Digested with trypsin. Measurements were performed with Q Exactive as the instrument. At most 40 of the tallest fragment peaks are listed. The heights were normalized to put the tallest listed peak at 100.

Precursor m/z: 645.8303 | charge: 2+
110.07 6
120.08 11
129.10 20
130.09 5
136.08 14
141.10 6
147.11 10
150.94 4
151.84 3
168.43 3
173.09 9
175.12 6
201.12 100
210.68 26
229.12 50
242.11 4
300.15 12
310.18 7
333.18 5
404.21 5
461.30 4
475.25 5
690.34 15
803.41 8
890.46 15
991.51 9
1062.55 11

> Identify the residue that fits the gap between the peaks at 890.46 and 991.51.
They sit 101.05 apart, and that matches threonine (T) (residue mass 101.05).

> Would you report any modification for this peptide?
No, none to report.

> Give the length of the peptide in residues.
Number of residues: 13.

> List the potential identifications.
1) DIATSLSQAAGEK, 99%

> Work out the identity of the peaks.
201.12 a2; 229.12 b2; 129.10 y1-H2O; 690.34 y7; 890.46 y9; 300.15 b3; 1062.55 y11; 147.11 y1; 991.51 y10; 173.09 int(AT); 475.25 y5; 130.09 y1-NH3; 404.21 y4; 333.18 y3

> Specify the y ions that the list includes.
y1, y3, y4, y5, y7, y9, y10 and y11.